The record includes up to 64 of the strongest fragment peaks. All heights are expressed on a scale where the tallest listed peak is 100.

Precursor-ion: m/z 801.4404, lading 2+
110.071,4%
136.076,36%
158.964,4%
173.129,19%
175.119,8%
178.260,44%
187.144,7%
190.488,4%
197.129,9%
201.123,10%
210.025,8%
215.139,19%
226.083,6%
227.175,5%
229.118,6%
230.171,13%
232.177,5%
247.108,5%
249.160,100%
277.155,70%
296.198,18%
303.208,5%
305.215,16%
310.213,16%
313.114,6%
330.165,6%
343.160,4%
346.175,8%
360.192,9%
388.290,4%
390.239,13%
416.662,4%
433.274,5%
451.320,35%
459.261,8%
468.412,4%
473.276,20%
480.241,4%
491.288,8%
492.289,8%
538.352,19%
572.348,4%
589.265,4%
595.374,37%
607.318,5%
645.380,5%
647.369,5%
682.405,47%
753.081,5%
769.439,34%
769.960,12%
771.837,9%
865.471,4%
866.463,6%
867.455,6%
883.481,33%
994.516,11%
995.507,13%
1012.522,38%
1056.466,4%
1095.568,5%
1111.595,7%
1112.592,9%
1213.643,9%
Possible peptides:
1. YILTVENSSGSK(tmtpro), 99%
Mods: a TMTpro tag on K12
Elemental formula: C64[13C]7H117N15[15N]2O24
Explained intensity: 69%
Backbone bonds with an ion: 10 of 11
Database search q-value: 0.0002
From protein: Titin (Ttn, A2ASS6)
Precursor neutral mass: 1600.866 Da
Labelled peaks: 136.076 is Y immonium | 173.129 is internal-TV-CO | 187.144 is internal-LT-CO | 197.129 is internal-LT-H2O | 201.123 is internal-TV | 215.139 is internal-LT | 227.175 is internal-IL | 229.118 is internal-VE | 249.160 is a2 | 277.155 is b2 | 305.215 is intact tag | 330.165 is internal-TVE | 343.160 is internal-VEN | 390.239 is b3 | 451.320 is y1 | 473.276 is b4-H2O | 491.288 is b4 | 538.352 is y2 | 572.348 is b5-H2O | 595.374 is y3 | 682.405 is y4 | 769.439 is y5 | 865.471 is y6-H2O | 883.481 is y6 | 994.516 is y7-H2O | 1012.522 is y7 | 1111.595 is y8 | 1112.592 is y8 M+1

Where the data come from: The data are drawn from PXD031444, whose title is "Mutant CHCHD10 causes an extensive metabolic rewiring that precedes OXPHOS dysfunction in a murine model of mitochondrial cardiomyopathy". Sample source (organism): Mus musculus. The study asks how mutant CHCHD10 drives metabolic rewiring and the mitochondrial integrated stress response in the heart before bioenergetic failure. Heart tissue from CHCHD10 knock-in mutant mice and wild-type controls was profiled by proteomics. Recorded for this sample: material: heart. enzyme=trypsin. Instrument used: Orbitrap Fusion Lumos. Fragmentation used: HCD.